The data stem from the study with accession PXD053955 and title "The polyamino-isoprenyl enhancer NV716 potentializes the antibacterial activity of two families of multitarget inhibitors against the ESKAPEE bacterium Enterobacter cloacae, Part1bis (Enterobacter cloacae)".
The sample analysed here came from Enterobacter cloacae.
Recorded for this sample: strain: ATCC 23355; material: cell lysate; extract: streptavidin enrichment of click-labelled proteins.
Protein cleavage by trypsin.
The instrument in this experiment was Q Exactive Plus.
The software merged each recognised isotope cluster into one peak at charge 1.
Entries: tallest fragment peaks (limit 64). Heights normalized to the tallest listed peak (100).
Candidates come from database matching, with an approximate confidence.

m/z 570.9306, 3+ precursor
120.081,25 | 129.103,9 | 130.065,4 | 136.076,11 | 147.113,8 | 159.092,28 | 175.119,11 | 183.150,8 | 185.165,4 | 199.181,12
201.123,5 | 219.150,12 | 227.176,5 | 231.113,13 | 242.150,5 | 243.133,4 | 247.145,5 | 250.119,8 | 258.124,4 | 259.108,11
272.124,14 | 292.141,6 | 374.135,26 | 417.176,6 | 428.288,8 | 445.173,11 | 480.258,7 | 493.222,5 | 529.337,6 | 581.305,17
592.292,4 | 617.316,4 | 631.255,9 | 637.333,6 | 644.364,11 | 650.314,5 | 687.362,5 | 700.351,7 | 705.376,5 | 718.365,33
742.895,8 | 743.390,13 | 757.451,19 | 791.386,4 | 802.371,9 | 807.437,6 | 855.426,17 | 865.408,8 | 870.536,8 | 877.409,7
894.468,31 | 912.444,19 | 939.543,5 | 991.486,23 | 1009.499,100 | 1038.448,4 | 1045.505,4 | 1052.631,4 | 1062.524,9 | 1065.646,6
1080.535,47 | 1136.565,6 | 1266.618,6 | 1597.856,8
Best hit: (pyro)-QFDAWAPGHHTGTFR
ID confidence: 99%
Mods: cyclisation to pyroglutamate on the N-terminus
Elemental formula: C79H103N23O21
Monoisotopic mass: 1709.7699 Da
Error: +0.0 ppm
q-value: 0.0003
Observed mass: 1709.770 Da
Peak annotations:
120.081,25 <imm F> | 129.103,9 <none> | 130.065,4 <none> | 136.076,11 <none> | 147.113,8 <none> | 159.092,28 <imm W> | 175.119,11 <y1> | 183.150,8 <none> | 185.165,4 <none> | 199.181,12 <none>
201.123,5 <none> | 219.150,12 <none> | 227.176,5 <none> | 231.113,13 <a2> | 242.150,5 <none> | 243.133,4 <none> | 247.145,5 <none> | 250.119,8 <none> | 258.124,4 <internal AW> | 259.108,11 <b2>
272.124,14 <none> | 292.141,6 <internal PGH> | 374.135,26 <b3> | 417.176,6 <a4> | 428.288,8 <none> | 445.173,11 <b4> | 480.258,7 <y4> | 493.222,5 <none> | 529.337,6 <none> | 581.305,17 <y5>
592.292,4 <none> | 617.316,4 <none> | 631.255,9 <b5> | 637.333,6 <none> | 644.364,11 <none> | 650.314,5 <none> | 687.362,5 <none> | 700.351,7 <y6-H2O> | 705.376,5 <none> | 718.365,33 <y6>
742.895,8 <none> | 743.390,13 <none> | 757.451,19 <none> | 791.386,4 <none> | 802.371,9 <none> | 807.437,6 <none> | 855.426,17 <y7> | 865.408,8 <none> | 870.536,8 <none> | 877.409,7 <none>
894.468,31 <none> | 912.444,19 <y8> | 939.543,5 <none> | 991.486,23 <y9-H2O> | 1009.499,100 <y9> | 1038.448,4 <none> | 1045.505,4 <none> | 1052.631,4 <none> | 1062.524,9 <y10-H2O> | 1065.646,6 <none>
1080.535,47 <y10> | 1136.565,6 <none> | 1266.618,6 <y11> | 1597.856,8 <none>